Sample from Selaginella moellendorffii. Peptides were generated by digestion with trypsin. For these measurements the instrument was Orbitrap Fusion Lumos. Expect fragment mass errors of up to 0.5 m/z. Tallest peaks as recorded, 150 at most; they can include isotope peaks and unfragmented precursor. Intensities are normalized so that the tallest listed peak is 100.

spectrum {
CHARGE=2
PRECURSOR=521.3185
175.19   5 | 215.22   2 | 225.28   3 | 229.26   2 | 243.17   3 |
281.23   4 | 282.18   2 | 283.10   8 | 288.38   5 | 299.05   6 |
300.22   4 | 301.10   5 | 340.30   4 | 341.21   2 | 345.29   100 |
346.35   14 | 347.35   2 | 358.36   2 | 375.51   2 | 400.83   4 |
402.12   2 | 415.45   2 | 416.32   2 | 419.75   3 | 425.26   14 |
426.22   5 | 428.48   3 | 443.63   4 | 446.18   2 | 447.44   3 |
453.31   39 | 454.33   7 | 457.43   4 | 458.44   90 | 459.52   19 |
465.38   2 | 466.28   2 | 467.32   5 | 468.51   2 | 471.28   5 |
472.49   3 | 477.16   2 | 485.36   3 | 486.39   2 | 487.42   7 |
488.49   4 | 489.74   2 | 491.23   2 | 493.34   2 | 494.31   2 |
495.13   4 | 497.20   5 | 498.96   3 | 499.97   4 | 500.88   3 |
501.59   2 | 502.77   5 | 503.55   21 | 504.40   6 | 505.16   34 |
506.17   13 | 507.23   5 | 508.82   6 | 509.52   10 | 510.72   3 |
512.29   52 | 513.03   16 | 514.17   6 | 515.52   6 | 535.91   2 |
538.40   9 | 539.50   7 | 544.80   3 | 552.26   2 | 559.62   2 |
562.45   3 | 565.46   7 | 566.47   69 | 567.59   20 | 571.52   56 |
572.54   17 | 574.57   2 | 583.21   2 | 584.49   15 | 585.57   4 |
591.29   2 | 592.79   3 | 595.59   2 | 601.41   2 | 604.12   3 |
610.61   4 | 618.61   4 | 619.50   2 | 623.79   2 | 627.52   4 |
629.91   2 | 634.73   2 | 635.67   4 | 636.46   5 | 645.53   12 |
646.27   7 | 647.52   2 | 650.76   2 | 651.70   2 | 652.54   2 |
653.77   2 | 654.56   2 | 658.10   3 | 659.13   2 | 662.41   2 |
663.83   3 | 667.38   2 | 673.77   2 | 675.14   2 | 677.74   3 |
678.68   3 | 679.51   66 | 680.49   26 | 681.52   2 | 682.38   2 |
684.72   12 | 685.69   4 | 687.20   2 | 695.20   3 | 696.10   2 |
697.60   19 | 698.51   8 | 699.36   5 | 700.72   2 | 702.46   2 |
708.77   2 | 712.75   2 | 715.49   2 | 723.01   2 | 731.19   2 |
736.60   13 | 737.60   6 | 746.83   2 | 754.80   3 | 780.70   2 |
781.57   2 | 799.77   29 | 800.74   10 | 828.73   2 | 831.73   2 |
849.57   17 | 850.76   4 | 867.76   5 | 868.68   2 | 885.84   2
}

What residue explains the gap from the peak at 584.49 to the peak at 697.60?
Observed 113.11, residue mass 113.08, matched to leucine or isoleucine (L/I).

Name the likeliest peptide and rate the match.
ELDLLLGLR
Match confidence: 99%

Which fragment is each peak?
- 175.19: y1
- 225.28: b2-H2O
- 288.38: y2
- 340.30: b3-H2O
- 345.29: y3
- 358.36: b3
- 453.31: b4-H2O
- 454.33: b4-H2O iso1
- 458.44: y4
- 459.52: y4 iso1
- 512.29: parent-H2O++
- 566.47: b5-H2O
- 567.59: b5-H2O iso1
- 571.52: y5
- 572.54: y5 iso1
- 584.49: b5
- 585.57: b5 iso1
- 679.51: b6-H2O
- 680.49: b6-H2O iso1
- 684.72: y6
- 685.69: y6 iso1
- 697.60: b6
- 698.51: b6 iso1
- 736.60: b7-H2O
- 737.60: b7-H2O iso1
- 799.77: y7
- 800.74: y7 iso1
- 849.57: b8-H2O
- 850.76: b8-H2O iso1